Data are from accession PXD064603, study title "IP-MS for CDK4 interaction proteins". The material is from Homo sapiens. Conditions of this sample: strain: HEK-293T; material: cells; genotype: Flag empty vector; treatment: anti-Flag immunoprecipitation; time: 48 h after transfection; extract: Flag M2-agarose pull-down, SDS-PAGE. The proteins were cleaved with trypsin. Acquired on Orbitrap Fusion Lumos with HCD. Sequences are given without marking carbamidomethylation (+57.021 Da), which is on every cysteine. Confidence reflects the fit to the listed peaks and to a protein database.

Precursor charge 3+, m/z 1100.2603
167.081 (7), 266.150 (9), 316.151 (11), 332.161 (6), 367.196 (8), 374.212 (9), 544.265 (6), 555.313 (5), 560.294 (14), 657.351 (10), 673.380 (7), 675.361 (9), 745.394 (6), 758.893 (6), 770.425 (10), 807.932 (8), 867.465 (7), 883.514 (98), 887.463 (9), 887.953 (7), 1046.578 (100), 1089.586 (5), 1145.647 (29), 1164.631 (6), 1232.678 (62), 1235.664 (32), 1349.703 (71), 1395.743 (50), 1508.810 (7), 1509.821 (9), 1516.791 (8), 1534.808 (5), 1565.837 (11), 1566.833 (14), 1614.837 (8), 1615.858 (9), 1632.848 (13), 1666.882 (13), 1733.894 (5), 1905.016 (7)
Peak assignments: 374.212 [y4]; 560.294 [y5]; 673.380 [y6]; 1046.578 [y9]; 1145.647 [y10]; 1232.678 [y11]; 1395.743 [y12]; 1508.810 [y13]; 1565.837 [y14]; 1666.882 [y15]; 316.151 [b3]; 544.265 [b5]; 657.351 [b6]; 770.425 [b7]; 883.514 [b8]; 1164.631 [b11]; 1235.664 [b12]; 1349.703 [b13]; 675.361 [b13²⁺]; 1632.848 [b16]; 1733.894 [b17]; 867.465 [b17²⁺]; 1089.586 [b10-H2O]; 1516.791 [b15-NH3]; 758.893 [b15-NH3²⁺]; 1614.837 [b16-H2O]; 1615.858 [b16-NH3]; 807.932 [b16-H2O²⁺]; 887.463 [b18-NH3²⁺]; 555.313 [internal PSVTGL]; 1509.821 [y13 M+1]; 1566.833 [y14 M+1]
Best candidate: TDVVELLLSHGANPSVTGLYSVYPIIWAAGR
Estimated confidence: almost certain, 99%
PTMs: none; Precursor mass error: +5.8 ppm; Bonds covered: 18 of 30; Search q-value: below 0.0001; Organism: Homo sapiens